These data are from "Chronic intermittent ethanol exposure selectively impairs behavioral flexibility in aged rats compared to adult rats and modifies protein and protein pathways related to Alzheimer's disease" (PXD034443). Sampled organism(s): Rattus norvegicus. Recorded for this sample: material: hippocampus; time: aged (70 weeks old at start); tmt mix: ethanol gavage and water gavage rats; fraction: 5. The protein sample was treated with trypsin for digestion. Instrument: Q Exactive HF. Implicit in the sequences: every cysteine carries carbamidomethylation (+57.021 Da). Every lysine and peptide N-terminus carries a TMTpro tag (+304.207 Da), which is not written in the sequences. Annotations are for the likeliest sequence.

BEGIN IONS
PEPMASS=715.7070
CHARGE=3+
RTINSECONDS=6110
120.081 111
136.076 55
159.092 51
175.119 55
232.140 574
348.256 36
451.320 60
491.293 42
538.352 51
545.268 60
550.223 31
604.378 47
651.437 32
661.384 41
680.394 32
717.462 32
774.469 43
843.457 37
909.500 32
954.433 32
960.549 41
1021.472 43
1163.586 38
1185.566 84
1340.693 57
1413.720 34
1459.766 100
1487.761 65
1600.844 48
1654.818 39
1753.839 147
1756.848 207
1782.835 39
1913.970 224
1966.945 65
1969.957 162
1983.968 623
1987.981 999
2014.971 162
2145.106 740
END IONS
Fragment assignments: y1+ +R = 175.12, y2+ +G = 232.14, y5+ +PTD = 545.27, y10+ = 1163.59, y14+ = 1654.82, b1+ +W = 491.29, b2+ +L = 604.38, b3+ +L = 717.46, b8+ = 1340.69, b9+ +F = 1487.76, b10+ +I = 1600.84, b13+ +PTD = 1913.97, a9+ = 1459.77, p+ = 2145.11, Imm-F = 120.08, Imm-W = 159.09
Top hit: WLLNEFPNFIPTDGR with a sodium ion in place of a proton (+21.982 Da); the site is not settled [fairly high, 90%]
From protein: Contactin-2 (Cntn2, P22063); Location: 170-184; Neutral mass: 2144.099 Da